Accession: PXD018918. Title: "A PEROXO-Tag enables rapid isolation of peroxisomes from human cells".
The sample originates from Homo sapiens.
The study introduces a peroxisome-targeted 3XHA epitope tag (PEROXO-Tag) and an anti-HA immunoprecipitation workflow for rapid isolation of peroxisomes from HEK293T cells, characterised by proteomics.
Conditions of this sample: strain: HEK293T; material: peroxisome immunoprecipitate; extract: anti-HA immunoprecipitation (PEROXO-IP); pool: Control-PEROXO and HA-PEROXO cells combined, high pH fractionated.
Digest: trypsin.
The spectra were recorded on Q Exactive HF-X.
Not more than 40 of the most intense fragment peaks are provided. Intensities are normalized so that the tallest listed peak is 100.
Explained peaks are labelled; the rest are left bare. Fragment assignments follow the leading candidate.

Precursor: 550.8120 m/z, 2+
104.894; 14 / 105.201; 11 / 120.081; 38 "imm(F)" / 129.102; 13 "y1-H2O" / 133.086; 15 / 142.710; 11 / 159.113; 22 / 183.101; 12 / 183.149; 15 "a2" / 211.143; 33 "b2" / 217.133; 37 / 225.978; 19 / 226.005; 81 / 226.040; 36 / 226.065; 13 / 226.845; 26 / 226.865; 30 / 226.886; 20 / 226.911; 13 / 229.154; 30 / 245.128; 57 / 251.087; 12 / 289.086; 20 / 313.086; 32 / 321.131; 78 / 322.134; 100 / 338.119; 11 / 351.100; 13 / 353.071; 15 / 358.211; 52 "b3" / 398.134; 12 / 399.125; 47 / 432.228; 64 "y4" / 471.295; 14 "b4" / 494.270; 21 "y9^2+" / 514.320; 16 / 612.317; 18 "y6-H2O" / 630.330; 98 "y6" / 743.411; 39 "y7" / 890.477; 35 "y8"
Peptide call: LPFLPTPMGK
Estimated confidence: 99%
Other possibilities: none
Elemental formula: C53H85N11O12S; Theoretical neutral mass: 1099.6100 Da; Bond coverage: 5 of 9; From protein: 2-hydroxyacyl-CoA lyase 1 (HACL1, Q9UJ83); Precursor neutral mass: 1099.609 Da; Order taken from the database: P5-T6, P7-K10